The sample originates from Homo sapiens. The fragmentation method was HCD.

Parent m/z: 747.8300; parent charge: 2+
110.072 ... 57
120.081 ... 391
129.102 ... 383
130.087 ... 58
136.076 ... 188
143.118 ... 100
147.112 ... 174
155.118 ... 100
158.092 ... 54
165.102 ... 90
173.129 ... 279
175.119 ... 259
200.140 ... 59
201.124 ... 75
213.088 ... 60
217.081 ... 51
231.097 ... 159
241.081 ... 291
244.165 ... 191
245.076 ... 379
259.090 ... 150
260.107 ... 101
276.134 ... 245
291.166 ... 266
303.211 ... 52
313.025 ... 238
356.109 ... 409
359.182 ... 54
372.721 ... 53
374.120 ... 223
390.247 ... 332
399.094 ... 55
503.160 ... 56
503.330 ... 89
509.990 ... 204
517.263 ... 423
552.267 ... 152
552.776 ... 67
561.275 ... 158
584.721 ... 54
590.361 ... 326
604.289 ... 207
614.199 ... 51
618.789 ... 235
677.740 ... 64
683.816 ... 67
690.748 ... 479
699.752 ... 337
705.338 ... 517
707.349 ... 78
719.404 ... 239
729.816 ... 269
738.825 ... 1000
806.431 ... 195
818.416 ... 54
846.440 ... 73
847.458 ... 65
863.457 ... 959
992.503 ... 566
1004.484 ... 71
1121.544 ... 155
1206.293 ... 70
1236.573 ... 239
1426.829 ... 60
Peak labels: 175.12 = y1 +R; 303.21 = y2 +K; 390.25 = y3 +S; 503.33 = y4 +I; 590.36 = y5 +S; 719.40 = y6 +E; 806.43 = y7 +S; 863.46 = y8 +G; 992.50 = y9 +E; 1121.54 = y10 +E; 561.28 = y10(2+); 1236.57 = y11 +D; 618.79 = y11(2+); 259.09 = b2 +EE; 374.12 = b3 +D; 503.16 = b4 +E; 158.09 = y1-NH3; 552.27 = y10-H2O(2+); 241.08 = b2-H2O; 356.11 = b3-H2O; 614.20 = b5-H2O; 231.10 = a2; 738.83 = prec-H2O(2+); 173.13 = internal-SI-CO; 201.12 = internal-SI; 217.08 = internal-SE; 245.08 = internal-ED
Proposed sequence: EEDEEGSESISKR, 99%
Formula: C58H95N17O29 | Precursor error: -1.8 ppm